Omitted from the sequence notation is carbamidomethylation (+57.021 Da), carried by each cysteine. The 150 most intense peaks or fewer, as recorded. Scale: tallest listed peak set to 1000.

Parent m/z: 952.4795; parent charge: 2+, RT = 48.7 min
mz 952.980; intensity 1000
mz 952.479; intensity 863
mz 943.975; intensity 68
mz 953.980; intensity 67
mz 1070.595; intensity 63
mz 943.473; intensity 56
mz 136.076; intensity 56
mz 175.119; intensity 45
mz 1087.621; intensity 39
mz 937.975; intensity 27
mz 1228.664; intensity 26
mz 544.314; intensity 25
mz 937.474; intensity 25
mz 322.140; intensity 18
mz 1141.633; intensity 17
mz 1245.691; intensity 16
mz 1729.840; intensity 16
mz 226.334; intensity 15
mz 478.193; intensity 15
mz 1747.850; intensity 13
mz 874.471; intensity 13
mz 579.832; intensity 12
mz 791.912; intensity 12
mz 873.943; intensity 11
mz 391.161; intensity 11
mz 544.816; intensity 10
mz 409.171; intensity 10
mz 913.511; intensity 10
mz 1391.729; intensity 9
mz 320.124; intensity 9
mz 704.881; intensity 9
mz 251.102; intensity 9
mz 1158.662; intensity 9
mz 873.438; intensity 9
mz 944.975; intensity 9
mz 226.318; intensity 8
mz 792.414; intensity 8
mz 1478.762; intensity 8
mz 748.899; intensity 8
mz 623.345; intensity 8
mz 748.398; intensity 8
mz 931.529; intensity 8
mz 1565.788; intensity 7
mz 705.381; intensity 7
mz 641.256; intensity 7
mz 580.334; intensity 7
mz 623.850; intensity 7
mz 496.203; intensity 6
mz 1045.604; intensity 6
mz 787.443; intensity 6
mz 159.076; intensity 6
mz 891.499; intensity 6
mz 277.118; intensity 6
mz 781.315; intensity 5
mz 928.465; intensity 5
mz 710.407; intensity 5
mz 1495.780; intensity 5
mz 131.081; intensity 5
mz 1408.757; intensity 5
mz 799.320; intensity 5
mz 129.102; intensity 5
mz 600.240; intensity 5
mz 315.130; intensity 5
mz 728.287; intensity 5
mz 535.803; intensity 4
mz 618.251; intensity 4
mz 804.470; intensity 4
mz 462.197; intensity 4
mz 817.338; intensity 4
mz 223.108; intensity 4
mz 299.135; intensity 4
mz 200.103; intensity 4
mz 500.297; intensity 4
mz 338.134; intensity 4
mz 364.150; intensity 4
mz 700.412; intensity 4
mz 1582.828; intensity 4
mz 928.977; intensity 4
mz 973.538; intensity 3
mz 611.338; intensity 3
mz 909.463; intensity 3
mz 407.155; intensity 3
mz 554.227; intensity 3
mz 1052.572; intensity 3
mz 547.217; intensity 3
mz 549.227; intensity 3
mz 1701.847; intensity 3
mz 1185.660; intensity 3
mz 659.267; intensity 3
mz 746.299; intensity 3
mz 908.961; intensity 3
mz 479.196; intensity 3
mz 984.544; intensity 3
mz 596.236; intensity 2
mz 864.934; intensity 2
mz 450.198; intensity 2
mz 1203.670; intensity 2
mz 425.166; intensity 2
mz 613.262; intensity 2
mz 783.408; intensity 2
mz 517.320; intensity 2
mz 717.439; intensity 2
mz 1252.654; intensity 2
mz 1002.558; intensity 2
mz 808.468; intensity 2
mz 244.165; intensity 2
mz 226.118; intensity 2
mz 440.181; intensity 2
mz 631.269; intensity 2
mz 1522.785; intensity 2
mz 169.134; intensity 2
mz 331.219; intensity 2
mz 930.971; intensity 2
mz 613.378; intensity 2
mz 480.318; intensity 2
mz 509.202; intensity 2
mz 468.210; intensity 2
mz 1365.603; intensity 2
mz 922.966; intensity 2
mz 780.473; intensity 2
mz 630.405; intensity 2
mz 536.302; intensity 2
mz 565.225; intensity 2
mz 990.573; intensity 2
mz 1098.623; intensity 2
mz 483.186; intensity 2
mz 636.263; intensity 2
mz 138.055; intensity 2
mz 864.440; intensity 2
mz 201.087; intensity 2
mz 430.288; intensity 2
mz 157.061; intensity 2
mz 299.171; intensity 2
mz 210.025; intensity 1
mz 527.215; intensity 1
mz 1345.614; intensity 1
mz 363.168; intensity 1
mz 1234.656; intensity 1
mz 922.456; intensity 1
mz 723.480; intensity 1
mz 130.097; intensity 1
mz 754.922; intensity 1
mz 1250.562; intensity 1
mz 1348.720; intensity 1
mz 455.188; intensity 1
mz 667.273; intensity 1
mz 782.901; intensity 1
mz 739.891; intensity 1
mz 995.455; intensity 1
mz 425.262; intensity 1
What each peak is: 952.980 = precursor^2+ 13C, 952.479 = precursor^2+, 943.975 = precursor-18^2+ 13C, 1070.595 = y10-17, 943.473 = precursor-18^2+, 136.076 = immonium Y, 175.119 = y1, 1087.621 = y10, 1228.664 = y12-17, 544.314 = y10^2+, 322.140 = b3, 1141.633 = y11-17, 1245.691 = y12, 1729.840 = b17, 478.193 = b5-18, 874.471 = y8-17, 579.832 = y11^2+, 791.912 = y15^2+, 873.943 = y16^2+ 13C, 391.161 = b4-18, 544.816 = y10^2+ 13C, 409.171 = b4, 1391.729 = y13-17, 320.124 = int(YSS-18), 704.881 = y13^2+, 251.102 = int(YS), 1158.662 = y11, 873.438 = y16^2+, 792.414 = y15^2+ 13C, 1478.762 = y14-17, 748.899 = y14^2+ 13C, 623.345 = y12^2+, 748.398 = y14^2+, 1565.788 = y15-17, 705.381 = y13^2+ 13C, 641.256 = b6-18, 580.334 = y11^2+ 13C, 623.850 = y12^2+ 13C, 496.203 = b5, 787.443 = y7-17, 159.076 = b2, 891.499 = y8, 1495.780 = y14, 131.081 = a2, 1408.757 = y13, 799.320 = b8-18, 728.287 = b7-18, 535.803 = y10-17^2+, 804.470 = y7, 817.338 = b8, 223.108 = int(YS-28), 500.297 = y4-17, 338.134 = int(YSS), 700.412 = y6-17, 1582.828 = y15, 973.538 = y9-17, 909.463 = y17^2+ 13C, 1701.847 = a17, 659.267 = b6, 746.299 = b7, 908.961 = y17^2+, 479.196 = b5-18 13C, 864.934 = y16-17^2+, 425.166 = int(SSYS), 783.408 = y15-18^2+ 13C, 517.320 = y4, 717.439 = y6, 631.269 = a6, 331.219 = y2, 613.378 = y5-17, 468.210 = a5, 630.405 = y5, 536.302 = y10-17^2+ 13C, 990.573 = y9, 864.440 = y16-18^2+, 430.288 = y3, 782.901 = y15-18^2+, 739.891 = y14-17^2+, 995.455 = b10-18
Possible sequences:
  SAYSSYSAPVSSSLSVRR - 0.99
Modified residues: none
Chemical formula: C81H130N24O29
Theoretical neutral mass: 1902.9436 Da
Explained intensity: 89%
Bond coverage: 17 of 17

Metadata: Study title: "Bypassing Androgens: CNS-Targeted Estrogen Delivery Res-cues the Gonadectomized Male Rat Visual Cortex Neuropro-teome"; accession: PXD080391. The origin of the sample is Rattus norvegicus. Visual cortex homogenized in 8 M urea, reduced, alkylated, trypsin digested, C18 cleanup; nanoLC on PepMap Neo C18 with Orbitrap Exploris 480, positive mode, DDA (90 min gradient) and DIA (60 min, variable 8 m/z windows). Sample details: strain: Brown Norway; material: visual cortex; treatment: orchiectomy. The sample was digested using trypsin. Spectra were acquired on Orbitrap Exploris 480.